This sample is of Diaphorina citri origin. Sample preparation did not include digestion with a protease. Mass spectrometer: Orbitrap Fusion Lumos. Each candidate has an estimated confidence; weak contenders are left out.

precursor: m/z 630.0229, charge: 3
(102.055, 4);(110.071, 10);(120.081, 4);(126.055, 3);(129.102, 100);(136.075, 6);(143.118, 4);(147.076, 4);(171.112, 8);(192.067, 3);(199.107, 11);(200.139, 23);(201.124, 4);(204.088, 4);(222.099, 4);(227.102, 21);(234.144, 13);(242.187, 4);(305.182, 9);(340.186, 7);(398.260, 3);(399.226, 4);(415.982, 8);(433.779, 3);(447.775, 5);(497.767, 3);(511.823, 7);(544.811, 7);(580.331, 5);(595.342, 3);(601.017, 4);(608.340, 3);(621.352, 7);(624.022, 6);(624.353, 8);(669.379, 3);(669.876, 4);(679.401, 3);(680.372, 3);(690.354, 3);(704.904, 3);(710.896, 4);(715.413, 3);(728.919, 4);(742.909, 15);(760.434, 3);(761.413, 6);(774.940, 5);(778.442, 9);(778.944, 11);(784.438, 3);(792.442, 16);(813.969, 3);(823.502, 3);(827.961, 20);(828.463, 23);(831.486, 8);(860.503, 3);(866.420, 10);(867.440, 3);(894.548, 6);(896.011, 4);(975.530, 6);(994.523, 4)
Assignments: {"234.144": "y2", "305.182": "y3", "680.372": "y6", "866.420": "y8", "994.523": "y9", "497.767": "y9 2+", "710.896": "y13 2+", "774.940": "y14 2+", "831.486": "y15 2+", "896.011": "y16 2+", "227.102": "b2", "340.186": "b3", "823.502": "b7", "894.548": "b8", "447.775": "b8 2+", "511.823": "b9 2+", "669.379": "b12 2+", "742.909": "b13 2+", "792.442": "b14 2+", "827.961": "b15 2+", "199.107": "a2", "624.022": "parent-H2O 3+", "624.353": "parent-NH3 3+", "102.055": "immonium E", "120.081": "immonium F", "669.876": "b12 2+ 13C", "828.463": "b15 2+ 13C"}
Proposed sequence: PELKKNIAKGEEFVAKS
Confidence: 99%
Modified residues: none
Formula: C85H142N22O26
Calculated monoisotopic mass: 1887.0466 Da
Precursor mass error: +0.2 ppm
Matched intensity: 44%
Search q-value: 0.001
Protein's organism: Diaphorina citri
Neutral mass: 1887.047 Da
Order taken from the database: K5-I7, G10-E11, K16-S17